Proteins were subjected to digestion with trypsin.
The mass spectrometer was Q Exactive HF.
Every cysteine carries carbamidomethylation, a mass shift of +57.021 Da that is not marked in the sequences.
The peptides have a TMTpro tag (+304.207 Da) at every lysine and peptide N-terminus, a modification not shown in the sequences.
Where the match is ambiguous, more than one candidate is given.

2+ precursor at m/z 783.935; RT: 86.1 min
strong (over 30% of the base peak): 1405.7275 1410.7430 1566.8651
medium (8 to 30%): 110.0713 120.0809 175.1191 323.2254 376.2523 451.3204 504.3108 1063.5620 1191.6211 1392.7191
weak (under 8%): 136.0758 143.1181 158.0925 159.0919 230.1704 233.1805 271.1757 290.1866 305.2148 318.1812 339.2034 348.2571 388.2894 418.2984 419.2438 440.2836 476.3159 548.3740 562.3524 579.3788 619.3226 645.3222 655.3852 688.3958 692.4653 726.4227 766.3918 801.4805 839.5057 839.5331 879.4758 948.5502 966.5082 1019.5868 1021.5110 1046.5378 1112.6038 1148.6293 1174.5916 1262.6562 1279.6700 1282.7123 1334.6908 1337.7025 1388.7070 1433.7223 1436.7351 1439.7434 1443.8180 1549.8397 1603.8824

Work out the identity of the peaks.
  175.1191 y1 +R
  419.2438 y3 +ML
  619.3226 y5 +AE
  766.3918 y6 +F
  879.4758 y7 +L
  966.5082 y8 +S
  1063.5620 y9 +P
  1191.6211 y10 +Q
  376.2523 b1 +A
  504.3108 b2 +Q
  688.3958 b4 +PS
  801.4805 b5 +L
  948.5502 b6 +F
  1019.5868 b7 +A
  1148.6293 b8 +E
  1279.6700 b9 +M
  158.0925 y1-NH3
  271.1757 y2-NH3
  1046.5378 y9-NH3
  1174.5916 y10-NH3
  348.2571 a1
  476.3159 a2
  1566.8651 p
  645.3222 PSLFAE internal
  120.0809 imm F
  305.2148 tag ion

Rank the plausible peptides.
AQPSLFAEMLR
Certainty: confident
Next best: none in contention

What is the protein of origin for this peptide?
Phosphorylase b kinase regulatory subunit (Phka2, A0A8I6A710), residues 904 to 914; the same sequence is also encoded elsewhere (other genes: 2).

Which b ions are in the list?
b1, b2, b4, b5, b6, b7, b8 and b9.

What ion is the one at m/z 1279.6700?
Peak at m/z 1279.6700, assigned b9: the first 9 residues (AQPSLFAEM), charge 1+.